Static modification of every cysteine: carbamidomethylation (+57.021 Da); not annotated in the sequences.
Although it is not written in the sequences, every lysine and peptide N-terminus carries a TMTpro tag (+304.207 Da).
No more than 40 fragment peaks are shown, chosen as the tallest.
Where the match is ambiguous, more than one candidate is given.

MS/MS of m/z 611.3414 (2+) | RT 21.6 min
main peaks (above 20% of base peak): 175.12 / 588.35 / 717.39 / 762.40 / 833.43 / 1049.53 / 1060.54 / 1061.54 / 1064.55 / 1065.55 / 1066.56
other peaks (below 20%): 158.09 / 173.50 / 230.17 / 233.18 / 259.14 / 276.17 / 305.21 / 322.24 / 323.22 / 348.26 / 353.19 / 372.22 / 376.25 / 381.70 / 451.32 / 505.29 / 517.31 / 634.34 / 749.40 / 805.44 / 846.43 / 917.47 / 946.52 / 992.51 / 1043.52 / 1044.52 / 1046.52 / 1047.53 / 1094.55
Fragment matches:
175.12	y1
588.35	y6
833.43	b6
762.40	b5
717.39	y7
305.21	whole tag
259.14	y2-NH3
634.34	b3
158.09	y1-NH3
505.29	b2
376.25	b1
805.44	a6
846.43	y8
372.22	y3-NH3
348.26	a1
276.17	y2
517.31	y5
946.52	b7
ID: AEEAGALTR - high, 99%
Elemental formula: C45[13C]7H89N13[15N]2O18 | Matched intensity: 38% | Bond coverage: 8 of 8 | Protein's organism: Rattus norvegicus

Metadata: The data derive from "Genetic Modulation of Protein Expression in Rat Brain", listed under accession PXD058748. Taxonomy: Rattus norvegicus. Recorded for this sample: material: whole brain. Proteins were subjected to digestion with trypsin. Spectra were recorded on Orbitrap Fusion using HCD fragmentation.